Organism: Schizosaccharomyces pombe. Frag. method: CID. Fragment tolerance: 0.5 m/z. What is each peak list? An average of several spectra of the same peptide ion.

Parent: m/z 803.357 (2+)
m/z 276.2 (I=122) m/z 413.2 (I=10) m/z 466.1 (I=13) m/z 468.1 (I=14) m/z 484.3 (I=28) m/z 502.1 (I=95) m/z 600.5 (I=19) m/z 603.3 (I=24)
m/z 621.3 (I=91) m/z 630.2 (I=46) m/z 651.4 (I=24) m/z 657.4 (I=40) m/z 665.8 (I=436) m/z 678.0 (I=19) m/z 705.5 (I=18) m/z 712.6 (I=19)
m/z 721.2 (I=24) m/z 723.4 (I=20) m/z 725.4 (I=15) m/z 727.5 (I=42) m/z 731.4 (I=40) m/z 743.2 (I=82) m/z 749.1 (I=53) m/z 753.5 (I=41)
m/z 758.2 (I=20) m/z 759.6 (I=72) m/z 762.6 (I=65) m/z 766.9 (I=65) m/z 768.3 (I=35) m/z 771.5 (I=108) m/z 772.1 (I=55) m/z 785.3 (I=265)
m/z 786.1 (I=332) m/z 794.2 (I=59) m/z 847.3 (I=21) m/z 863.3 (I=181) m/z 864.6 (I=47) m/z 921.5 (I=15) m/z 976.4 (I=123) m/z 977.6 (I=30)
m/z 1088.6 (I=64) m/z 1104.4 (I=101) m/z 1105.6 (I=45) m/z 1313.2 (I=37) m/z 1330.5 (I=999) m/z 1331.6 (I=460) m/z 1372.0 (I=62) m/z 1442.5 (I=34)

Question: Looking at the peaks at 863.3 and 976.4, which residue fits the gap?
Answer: A residue mass of 113.1, that of leucine or isoleucine (L/I), matches the observed gap of 113.1.

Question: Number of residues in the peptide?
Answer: Its length is 13 residues.

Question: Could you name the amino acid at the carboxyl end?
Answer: Lysine (K).

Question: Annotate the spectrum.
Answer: 621.3 = y5+ | 863.3 = y7+ | 976.4 = y8+ | 1104.4 = y9+ | 1330.5 = y11+ | 665.8 = y11++ | 276.2 = b2+ | 502.1 = b4+ | 630.2 = b5+ | 743.2 = b6+ | 603.3 = y5-H2O+ | 1442.5 = b12-NH3+ | 794.2 = precursor-H2O++ | 977.6 = y8+ iso1 | 1105.6 = y9+ iso1 | 1331.6 = y11+ iso1

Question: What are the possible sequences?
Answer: M[Oxidation]QPEQLNQEEESK (near certain)

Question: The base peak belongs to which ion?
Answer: You are looking at y11+ at m/z 1330.5, which corresponds to the last 11 residues (PEQLNQEEESK), charge 1+.

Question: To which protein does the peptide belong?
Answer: Putative holocytochrome-c1 synthase (SPAC24C9.02c, O13962), residues 1 to 13.

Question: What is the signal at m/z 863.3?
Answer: m/z 863.3: y7+, the last 7 residues (NQEEESK), charge 1+.

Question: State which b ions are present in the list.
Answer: b2, b4, b5 and b6.